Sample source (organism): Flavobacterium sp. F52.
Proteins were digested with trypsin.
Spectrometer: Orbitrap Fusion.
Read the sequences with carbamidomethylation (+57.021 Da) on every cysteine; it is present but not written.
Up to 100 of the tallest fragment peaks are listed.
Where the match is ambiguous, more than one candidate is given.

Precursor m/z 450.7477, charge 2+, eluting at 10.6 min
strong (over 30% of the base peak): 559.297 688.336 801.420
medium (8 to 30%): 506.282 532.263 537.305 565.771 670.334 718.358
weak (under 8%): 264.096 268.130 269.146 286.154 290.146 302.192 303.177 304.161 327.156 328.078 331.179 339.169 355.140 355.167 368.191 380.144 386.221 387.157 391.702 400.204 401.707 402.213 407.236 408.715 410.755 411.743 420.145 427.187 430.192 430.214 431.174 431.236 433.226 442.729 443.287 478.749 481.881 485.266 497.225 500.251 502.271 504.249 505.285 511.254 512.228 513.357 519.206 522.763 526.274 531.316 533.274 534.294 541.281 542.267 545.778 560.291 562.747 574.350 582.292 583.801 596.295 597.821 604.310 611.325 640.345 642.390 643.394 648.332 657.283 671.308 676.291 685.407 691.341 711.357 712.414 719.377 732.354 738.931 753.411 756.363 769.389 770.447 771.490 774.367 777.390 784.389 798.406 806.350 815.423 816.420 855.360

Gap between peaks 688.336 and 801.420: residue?
Taking the difference yields 113.084, in agreement with leucine or isoleucine (L/I), residue mass 113.084.

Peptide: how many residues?
It contains 7 residues.

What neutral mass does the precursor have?
A neutral mass of 899.481 Da follows from (m/z − 1.00728) × 2.

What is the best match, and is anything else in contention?
1) VLEQQQR 0.99

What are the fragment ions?
m/z 688.34: y5
m/z 801.42: y6
m/z 559.30: y4
m/z 303.18: y2
m/z 542.27: y4-NH3
m/z 541.28: y4-H2O
m/z 431.24: y3
m/z 784.39: y6-NH3
m/z 286.15: y2-NH3
m/z 671.31: y5-NH3

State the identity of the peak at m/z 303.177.
m/z 303.177 is due to y2, that is, the last 2 residues (QR), charge 1+.

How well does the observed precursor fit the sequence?
Using the theoretical m/z of 450.7485, one obtains an error of -1.8 ppm.

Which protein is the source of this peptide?
Secretion protein HlyD family protein (NU08_0180, A0A444W4P5, Flavobacterium anhuiense), residues 176 to 182 (not unique: other genes encoding it, 1).